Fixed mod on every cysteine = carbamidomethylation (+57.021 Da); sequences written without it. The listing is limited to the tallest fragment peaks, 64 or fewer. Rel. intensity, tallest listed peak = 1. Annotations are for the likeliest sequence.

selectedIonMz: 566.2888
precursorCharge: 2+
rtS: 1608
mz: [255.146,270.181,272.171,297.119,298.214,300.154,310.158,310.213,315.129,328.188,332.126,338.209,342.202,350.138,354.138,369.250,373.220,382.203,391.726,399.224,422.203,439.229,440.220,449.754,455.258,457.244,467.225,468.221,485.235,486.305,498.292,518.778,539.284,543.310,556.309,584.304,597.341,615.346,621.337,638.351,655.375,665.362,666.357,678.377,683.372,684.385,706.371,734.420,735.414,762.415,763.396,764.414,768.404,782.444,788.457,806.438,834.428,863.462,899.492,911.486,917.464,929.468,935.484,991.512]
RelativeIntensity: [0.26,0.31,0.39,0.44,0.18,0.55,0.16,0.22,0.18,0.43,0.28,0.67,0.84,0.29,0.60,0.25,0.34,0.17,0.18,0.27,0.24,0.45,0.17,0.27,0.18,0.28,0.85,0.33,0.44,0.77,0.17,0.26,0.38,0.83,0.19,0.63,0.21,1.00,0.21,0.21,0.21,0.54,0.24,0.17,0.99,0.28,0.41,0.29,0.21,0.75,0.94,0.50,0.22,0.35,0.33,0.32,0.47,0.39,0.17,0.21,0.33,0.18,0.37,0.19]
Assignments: {"350.138": "y3", "315.129": "b3", "485.235": "b5", "584.304": "b6", "683.372": "b7", "782.444": "b8", "911.486": "b9", "332.126": "y3-H2O", "297.119": "b3-H2O", "354.138": "b4-H2O", "467.225": "b5-H2O", "665.362": "b7-H2O", "457.244": "a5", "556.309": "a6", "655.375": "a7", "270.181": "int(GLV)", "298.214": "int(VVV)", "300.154": "int(VEA)", "328.188": "int(VVE)", "369.250": "int(GLVV)", "399.224": "int(VVEA)"}
Peptide: EGQGLVVVEAM
Confidence: confident
Chemical formula: C48H82N12O17S
Theoretical neutral mass: 1130.5642 Da
Intensity explained: 35%
Bonds covered: 6 of 10
Source protein: Acetyl-CoA carboxylase biotin carboxyl carrier protein subunit (BHS09_05700, A0AAE6FWP3)
Location: 124-134
Measured neutral mass: 1130.563 Da
Termini: one end was not made by the enzyme
Order not shown by the fragments: E1-Q3, G4-L5, A10-M11

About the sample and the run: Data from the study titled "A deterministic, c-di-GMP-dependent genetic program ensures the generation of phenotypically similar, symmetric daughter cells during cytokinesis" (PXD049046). Species: Myxococcus xanthus. Experimental condition: material: cells; treatment: biotin 100 µM and cephalexin 35 µg/ml; time: 4 h; medium: 1% CTT liquid medium; extract: streptavidin enrichment of biotinylated proteins, on-bead tryptic digest. Proteins were digested with trypsin. Tandem mass spectra were obtained on Orbitrap Exploris 480 by means of HCD fragmentation.